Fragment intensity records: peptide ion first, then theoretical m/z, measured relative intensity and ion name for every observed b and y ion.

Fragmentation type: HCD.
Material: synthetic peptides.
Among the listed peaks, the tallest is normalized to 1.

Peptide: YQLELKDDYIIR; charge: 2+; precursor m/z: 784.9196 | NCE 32
* 175.119 -> 0.19 <y1+>
* 288.203 -> 0.07 <y2+>
* 292.129 -> 1.00 <b2+>
* 401.287 -> 0.04 <y3+>
* 405.213 -> 0.24 <b3+>
* 461.753 -> 0.04 <y7++>
* 518.295 -> 0.09 <y8++>
* 534.256 -> 0.18 <b4+>
* 564.350 -> 0.30 <y4+>
* 582.817 -> 0.06 <y9++>
* 639.359 -> 0.39 <y10++>
* 647.340 -> 0.05 <b5+>
* 679.377 -> 0.24 <y5+>
* 703.388 -> 0.13 <y11++>
* 794.404 -> 0.52 <y6+>
* 890.462 -> 0.03 <b7+>
* 922.499 -> 0.62 <y7+>
* 1005.489 -> 0.06 <b8+>
* 1035.583 -> 0.59 <y8+>
* 1164.626 -> 0.48 <y9+>
* 1168.552 -> 0.02 <b9+>
* 1277.710 -> 0.69 <y10+>
* 1281.636 -> 0.01 <b10+>

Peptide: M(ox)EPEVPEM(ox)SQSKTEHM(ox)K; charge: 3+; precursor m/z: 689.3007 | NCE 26
* 147.113 -> 0.01 <y1+>
* 277.085 -> 0.32 <b2+>
* 294.148 -> 0.02 <y2+>
* 374.138 -> 0.02 <b3+>
* 431.207 -> 0.02 <y3+>
* 503.181 -> 0.02 <b4+>
* 546.261 -> 0.01 <y9++>
* 560.250 -> 0.01 <y4+>
* 602.249 -> 0.04 <b5+>
* 619.779 -> 0.02 <y10++>
* 661.297 -> 0.02 <y5+>
* 684.300 -> 0.02 <y11++>
* 699.302 -> 0.01 <b6+>
* 732.827 -> 0.47 <y12++>
* 782.361 -> 0.13 <y13++>
* 789.392 -> 0.01 <y6+>
* 846.882 -> 0.04 <y14++>
* 876.424 -> 0.02 <y7+>
* 895.408 -> 1.00 <y15++>
* 959.930 -> 0.01 <y16++>
* 975.380 -> 0.01 <b8+>
* 1091.515 -> 0.01 <y9+>
* 1238.550 -> 0.01 <y10+>
* 1464.646 -> 0.02 <y12+>

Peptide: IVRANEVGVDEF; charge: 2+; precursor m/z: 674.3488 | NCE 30
* 166.086 -> 0.61 <y1+>
* 213.160 -> 0.08 <b2+>
* 295.129 -> 0.13 <y2+>
* 342.195 -> 0.07 <b6++>
* 369.261 -> 0.11 <b3+>
* 391.730 -> 0.05 <b7++>
* 410.156 -> 0.18 <y3+>
* 420.240 -> 0.15 <b8++>
* 440.298 -> 0.04 <b4+>
* 469.775 -> 0.06 <b9++>
* 509.224 -> 0.03 <y4+>
* 527.288 -> 0.15 <b10++>
* 554.341 -> 0.12 <b5+>
* 566.246 -> 0.04 <y5+>
* 591.809 -> 0.02 <b11++>
* 665.314 -> 0.08 <y6+>
* 683.383 -> 0.72 <b6+>
* 782.452 -> 0.99 <b7+>
* 839.473 -> 0.87 <b8+>
* 938.542 -> 1.00 <b9+>
* 1053.569 -> 0.88 <b10+>
* 1135.538 -> 0.08 <y10+>
* 1182.611 -> 0.35 <b11+>
* 1234.606 -> 0.01 <y11+>

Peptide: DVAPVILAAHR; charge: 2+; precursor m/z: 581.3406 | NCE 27
* 175.119 -> 0.12 <y1+>
* 215.103 -> 0.33 <b2+>
* 286.140 -> 0.13 <b3+>
* 312.178 -> 0.03 <y2+>
* 383.215 -> 0.06 <y3+>
* 390.248 -> 0.02 <y7++>
* 438.774 -> 1.00 <y8++>
* 454.252 -> 0.18 <y4+>
* 474.293 -> 0.45 <y9++>
* 482.261 -> 0.04 <b5+>
* 567.336 -> 0.20 <y5+>
* 595.345 -> 0.03 <b6+>
* 680.420 -> 0.28 <y6+>
* 779.489 -> 0.08 <y7+>
* 876.541 -> 0.57 <y8+>
* 947.578 -> 0.13 <y9+>

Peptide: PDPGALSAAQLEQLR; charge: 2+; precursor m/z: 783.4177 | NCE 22
* 175.119 -> 0.02 <y1+>
* 213.087 -> 0.04 <b2+>
* 288.203 -> 0.01 <y2+>
* 367.161 -> 0.01 <b4+>
* 416.262 -> 0.02 <y3+>
* 438.198 -> 0.05 <b5+>
* 545.304 -> 0.03 <y4+>
* 551.282 -> 0.09 <b6+>
* 638.314 -> 0.04 <b7+>
* 658.388 -> 0.03 <y5+>
* 677.378 -> 1.00 <y13++>
* 709.352 -> 0.03 <b8+>
* 734.891 -> 0.04 <y14++>
* 780.389 -> 0.03 <b9+>
* 786.447 -> 0.04 <y6+>
* 857.484 -> 0.07 <y7+>
* 908.447 -> 0.02 <b10+>
* 928.521 -> 0.06 <y8+>
* 1015.553 -> 0.15 <y9+>
* 1021.531 -> 0.02 <b11+>
* 1128.637 -> 0.08 <y10+>
* 1150.574 -> 0.01 <b12+>
* 1199.674 -> 0.02 <y11+>
* 1256.696 -> 0.01 <y12+>
* 1278.632 -> 0.01 <b13+>
* 1353.749 -> 0.04 <y13+>

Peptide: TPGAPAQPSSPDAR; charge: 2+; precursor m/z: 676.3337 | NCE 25
* 175.119 -> 0.05 <y1+>
* 199.108 -> 0.08 <b2+>
* 246.156 -> 0.53 <y2+>
* 256.129 -> 0.12 <b3+>
* 327.166 -> 0.73 <b4+>
* 458.236 -> 0.07 <y4+>
* 495.256 -> 0.06 <b6+>
* 513.254 -> 0.62 <y10++>
* 548.773 -> 0.07 <y11++>
* 577.283 -> 0.10 <y12++>
* 623.315 -> 0.29 <b7+>
* 625.810 -> 0.32 <y13++>
* 729.353 -> 0.63 <y7+>
* 857.411 -> 0.11 <y8+>
* 894.432 -> 0.04 <b10+>
* 928.448 -> 0.08 <y9+>
* 1025.501 -> 1.00 <y10+>
* 1106.511 -> 0.24 <b12+>
* 1153.560 -> 0.10 <y12+>

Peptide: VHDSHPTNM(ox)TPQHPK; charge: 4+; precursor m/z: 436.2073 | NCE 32
* 147.113 -> 0.19 <y1+>
* 237.135 -> 0.52 <b2+>
* 244.166 -> 1.00 <y2+>
* 288.630 -> 0.12 <b5++>
* 303.672 -> 0.21 <y5++>
* 337.156 -> 0.05 <b6++>
* 352.162 -> 0.21 <b3+>
* 381.224 -> 0.34 <y3+>
* 387.680 -> 0.09 <b7++>
* 439.194 -> 0.07 <b4+>
* 444.702 -> 0.82 <b8++>
* 464.223 -> 0.04 <y12+++>
* 509.283 -> 0.14 <y4+>
* 518.219 -> 0.27 <b9++>
* 548.251 -> 0.22 <y14+++>
* 576.253 -> 0.27 <b5+>
* 583.785 -> 0.08 <y10++>
* 606.336 -> 1.00 <y5+>
* 707.383 -> 0.09 <y6+>

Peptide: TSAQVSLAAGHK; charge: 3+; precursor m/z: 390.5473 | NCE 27
* 147.113 -> 0.08 <y1+>
* 189.087 -> 0.29 <b2+>
* 206.619 -> 0.04 <y4++>
* 242.137 -> 0.12 <y5++>
* 260.124 -> 0.03 <b3+>
* 284.172 -> 0.19 <y2+>
* 298.679 -> 0.08 <y6++>
* 341.193 -> 0.30 <y3+>
* 342.195 -> 0.11 <y7++>
* 388.183 -> 0.27 <b4+>
* 391.730 -> 0.06 <y8++>
* 412.230 -> 0.57 <y4+>
* 455.759 -> 0.07 <y9++>
* 483.267 -> 1.00 <y5+>
* 487.251 -> 0.13 <b5+>
* 491.277 -> 0.10 <y10++>
* 534.793 -> 0.08 <y11++>
* 574.283 -> 0.07 <b6+>
* 596.352 -> 0.43 <y6+>
* 683.383 -> 0.80 <y7+>
* 687.367 -> 0.03 <b7+>
* 782.452 -> 0.51 <y8+>
* 910.510 -> 0.04 <y9+>

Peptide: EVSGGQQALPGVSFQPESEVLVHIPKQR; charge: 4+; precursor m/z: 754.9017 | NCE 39
* 175.119 -> 0.13 <y1+>
* 216.140 -> 0.01 <y3++>
* 229.118 -> 0.08 <b2+>
* 264.666 -> 0.01 <y4++>
* 303.178 -> 0.04 <y2+>
* 316.150 -> 0.08 <b3+>
* 389.738 -> 0.05 <y6++>
* 430.193 -> 0.03 <b5+>
* 431.272 -> 0.03 <y3+>
* 439.272 -> 0.02 <y7++>
* 495.814 -> 0.02 <y8++>
* 511.291 -> 0.14 <y13+++>
* 528.325 -> 1.00 <y4+>
* 545.348 -> 0.03 <y9++>
* 558.252 -> 0.06 <b6+>
* 609.870 -> 0.01 <y10++>
* 641.409 -> 0.21 <y5+>
* 653.385 -> 0.05 <y11++>
* 686.310 -> 0.07 <b7+>
* 716.392 -> 0.01 <y19+++>
* 717.907 -> 0.03 <y12++>
* 757.348 -> 0.10 <b8+>
* 766.433 -> 0.21 <y13++>
* 778.468 -> 0.37 <y6+>
* 830.462 -> 0.01 <y14++>
* 870.432 -> 0.05 <b9+>
* 877.537 -> 0.17 <y7+>
* 903.997 -> 0.01 <y15++>
* 905.476 -> 0.01 <b26+++>
* 947.513 -> 0.02 <y16++>
* 990.621 -> 0.13 <y8+>
* 1024.506 -> 0.01 <b11+>
* 1074.084 -> 0.04 <y19++>
* 1089.689 -> 0.06 <y9+>
* 1123.574 -> 0.01 <b12+>
* 1218.732 -> 0.02 <y10+>
* 1305.764 -> 0.05 <y11+>
* 1434.806 -> 0.02 <y12+>
* 1531.859 -> 0.14 <y13+>
* 1659.918 -> 0.01 <y14+>

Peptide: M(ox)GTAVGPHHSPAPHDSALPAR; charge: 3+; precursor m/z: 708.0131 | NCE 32
* 205.064 -> 0.46 <b2+>
* 433.728 -> 0.52 <y8++>
* 482.254 -> 1.00 <y9++>
* 609.815 -> 0.29 <y12++>
* 614.362 -> 0.47 <y6+>
* 678.344 -> 0.31 <y13++>
* 729.389 -> 0.64 <y7+>
* 795.400 -> 0.32 <y15++>
* 823.911 -> 0.91 <y16++>
* 866.448 -> 0.23 <y8+>
* 873.445 -> 0.35 <y17++>
* 908.964 -> 0.20 <y18++>
* 959.488 -> 0.24 <y19++>
* 963.501 -> 0.26 <y9+>
* 1131.591 -> 0.49 <y11+>
* 1159.531 -> 0.35 <b12+>
* 1218.623 -> 0.27 <y12+>